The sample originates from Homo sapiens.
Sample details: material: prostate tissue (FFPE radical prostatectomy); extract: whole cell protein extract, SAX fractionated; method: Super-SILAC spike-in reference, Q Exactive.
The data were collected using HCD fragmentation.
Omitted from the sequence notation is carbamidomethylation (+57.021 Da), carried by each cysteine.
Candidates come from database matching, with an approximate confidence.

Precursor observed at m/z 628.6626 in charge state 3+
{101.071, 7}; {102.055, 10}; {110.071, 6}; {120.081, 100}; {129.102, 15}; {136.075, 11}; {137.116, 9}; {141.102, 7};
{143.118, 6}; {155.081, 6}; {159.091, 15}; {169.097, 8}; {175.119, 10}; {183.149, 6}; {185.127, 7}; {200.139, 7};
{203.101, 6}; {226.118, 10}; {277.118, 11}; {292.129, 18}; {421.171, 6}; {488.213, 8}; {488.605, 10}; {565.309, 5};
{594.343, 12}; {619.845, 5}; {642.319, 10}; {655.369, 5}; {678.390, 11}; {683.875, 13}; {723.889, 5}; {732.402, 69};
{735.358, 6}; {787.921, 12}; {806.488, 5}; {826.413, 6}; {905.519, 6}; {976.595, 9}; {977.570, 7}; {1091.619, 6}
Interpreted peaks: 175.119 [y1+], 565.309 [y4+], 678.390 [y5+], 806.488 [y6+], 976.595 [y8+], 1091.619 [y9+], 619.845 [y10++], 655.369 [y11++], 683.875 [y12++], 732.402 [y13++], 292.129 [b3+], 421.171 [b4+], 723.889 [y13-NH3++], 787.921 [y14-H2O++], 155.081 [internal PG], 226.118 [internal PGA], 277.118 [internal FE], 488.213 [internal PGAFD], 102.055 [Imm-E], 120.081 [Imm-F], 136.075 [Imm-Y]
Candidates, best first:
- SGFEPGAFDGLKLNYLR: almost certain
Mods: none
Elemental formula: C87H130N22O25
Explained intensity: 69%
From protein: Biglycan (BGN, P21810)
Protein positions: 198-214
Precursor neutral mass: 1882.966 Da
Residues whose order the peaks leave open: S1-F3, G10-L11, N14-L16